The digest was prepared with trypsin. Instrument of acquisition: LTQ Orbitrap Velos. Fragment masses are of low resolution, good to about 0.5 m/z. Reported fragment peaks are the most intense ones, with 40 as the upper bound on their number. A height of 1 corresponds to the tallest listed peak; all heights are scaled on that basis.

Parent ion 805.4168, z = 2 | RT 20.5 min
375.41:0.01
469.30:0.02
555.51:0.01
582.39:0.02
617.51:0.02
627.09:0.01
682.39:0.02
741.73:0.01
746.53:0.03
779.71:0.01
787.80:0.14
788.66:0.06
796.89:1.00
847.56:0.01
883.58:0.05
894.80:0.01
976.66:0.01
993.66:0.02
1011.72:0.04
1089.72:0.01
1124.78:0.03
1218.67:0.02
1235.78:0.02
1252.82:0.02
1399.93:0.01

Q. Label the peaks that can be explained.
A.
* 375.41 = y3
* 617.51 = y5
* 746.53 = y6
* 883.58 = y7
* 1011.72 = y8
* 1124.78 = y9
* 847.56 = b7-NH3
* 1089.72 = b9-NH3
* 1218.67 = b10-NH3
* 796.89 = p-H2O(2+)

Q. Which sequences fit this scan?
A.
* QTQQLQHELETVR (0.99)

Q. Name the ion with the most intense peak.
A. At m/z 796.89: p-H2O(2+), corresponding to the whole peptide after loss of water.